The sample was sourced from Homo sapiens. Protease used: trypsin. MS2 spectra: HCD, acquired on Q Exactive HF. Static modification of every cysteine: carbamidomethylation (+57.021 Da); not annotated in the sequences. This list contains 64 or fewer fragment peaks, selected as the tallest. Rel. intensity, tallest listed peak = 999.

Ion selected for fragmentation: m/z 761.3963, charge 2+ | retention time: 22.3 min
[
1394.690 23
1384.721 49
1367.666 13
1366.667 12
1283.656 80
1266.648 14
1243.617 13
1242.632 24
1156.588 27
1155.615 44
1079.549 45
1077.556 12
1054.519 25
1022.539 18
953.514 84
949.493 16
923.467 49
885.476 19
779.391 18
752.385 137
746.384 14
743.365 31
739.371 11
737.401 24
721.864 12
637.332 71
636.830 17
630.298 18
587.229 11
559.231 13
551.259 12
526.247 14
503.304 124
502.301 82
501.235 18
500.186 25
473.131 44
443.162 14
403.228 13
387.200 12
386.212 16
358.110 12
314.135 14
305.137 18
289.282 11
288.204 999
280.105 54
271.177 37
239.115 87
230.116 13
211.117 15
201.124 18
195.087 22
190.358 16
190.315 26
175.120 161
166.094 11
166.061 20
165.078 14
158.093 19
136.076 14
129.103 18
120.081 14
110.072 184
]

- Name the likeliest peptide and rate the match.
  1. HTQTTPLIEYYR (confidence 0.99)

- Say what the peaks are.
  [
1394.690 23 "unknown"
1384.721 49 "y11"
1367.666 13 "y11-NH3"
1366.667 12 "unknown"
1283.656 80 "y10"
1266.648 14 "y10-NH3"
1243.617 13 "unknown"
1242.632 24 "unknown"
1156.588 27 "unknown"
1155.615 44 "y9"
1079.549 45 "unknown"
1077.556 12 "unknown"
1054.519 25 "unknown"
1022.539 18 "unknown"
953.514 84 "y7"
949.493 16 "unknown"
923.467 49 "unknown"
885.476 19 "unknown"
779.391 18 "b7"
752.385 137 "parent-H2O++"
746.384 14 "unknown"
743.365 31 "y5"
739.371 11 "unknown"
737.401 24 "unknown"
721.864 12 "unknown"
637.332 71 "unknown"
636.830 17 "unknown"
630.298 18 "y4"
587.229 11 "unknown"
559.231 13 "unknown"
551.259 12 "b5-H2O"
526.247 14 "unknown"
503.304 124 "unknown"
502.301 82 "unknown"
501.235 18 "unknown"
500.186 25 "unknown"
473.131 44 "unknown"
443.162 14 "unknown"
403.228 13 "unknown"
387.200 12 "unknown"
386.212 16 "unknown"
358.110 12 "unknown"
314.135 14 "unknown"
305.137 18 "unknown"
289.282 11 "unknown"
288.204 999 "unknown"
280.105 54 "unknown"
271.177 37 "unknown"
239.115 87 "b2"
230.116 13 "unknown"
211.117 15 "a2"
201.124 18 "unknown"
195.087 22 "unknown"
190.358 16 "unknown"
190.315 26 "unknown"
175.120 161 "y1"
166.094 11 "unknown"
166.061 20 "unknown"
165.078 14 "unknown"
158.093 19 "y1-NH3"
136.076 14 "Imm-Y"
129.103 18 "unknown"
120.081 14 "unknown"
110.072 184 "Imm-H"
]

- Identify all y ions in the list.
  y1, y4, y5, y7, y9, y10 and y11.

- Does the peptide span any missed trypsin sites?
  Count: 0.